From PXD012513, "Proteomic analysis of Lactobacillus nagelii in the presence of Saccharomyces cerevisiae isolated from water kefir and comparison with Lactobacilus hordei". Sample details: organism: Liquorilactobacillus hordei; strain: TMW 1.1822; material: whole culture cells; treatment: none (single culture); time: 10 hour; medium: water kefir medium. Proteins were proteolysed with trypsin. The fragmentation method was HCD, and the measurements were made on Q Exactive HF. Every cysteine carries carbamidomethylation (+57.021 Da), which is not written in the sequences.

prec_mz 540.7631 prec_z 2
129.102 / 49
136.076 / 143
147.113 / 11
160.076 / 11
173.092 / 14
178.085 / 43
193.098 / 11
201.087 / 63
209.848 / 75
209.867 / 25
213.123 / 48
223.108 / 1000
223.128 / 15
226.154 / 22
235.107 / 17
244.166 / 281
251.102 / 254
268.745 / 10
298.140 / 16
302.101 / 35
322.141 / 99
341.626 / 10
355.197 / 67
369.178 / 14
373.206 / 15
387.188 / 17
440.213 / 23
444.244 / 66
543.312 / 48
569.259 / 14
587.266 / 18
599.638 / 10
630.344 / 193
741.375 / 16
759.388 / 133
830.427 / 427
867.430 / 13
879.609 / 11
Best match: SYAESVAEPK (almost certain, 99%)
Molecular formula: C47H73N11O18; Monoisotopic mass: 1079.5135 Da; Mass error: -1.7 ppm; Share of listed intensity explained: 88%; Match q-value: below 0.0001; Protein match: Fe-S cluster assembly protein SufD (BSQ49_06980, A0A3Q8C9M6); Stretches of unproven order: S1-Y2
Matched peaks:
- a2, 223.108
- y8, 830.427
- y2, 244.166
- b2, 251.102
- y6, 630.344
- imm Y, 136.076
- y7, 759.388
- b3, 322.141
- y3-H2O, 355.197
- y4, 444.244
- int. AE, 201.087
- y1-H2O, 129.102
- y5, 543.312
- y2-H2O, 226.154
- int. YA, 235.107
- int. AESV, 387.188
- y7-H2O, 741.375
- int. AEP, 298.140
- y3, 373.206
- int. AE-CO, 173.092
- y1, 147.113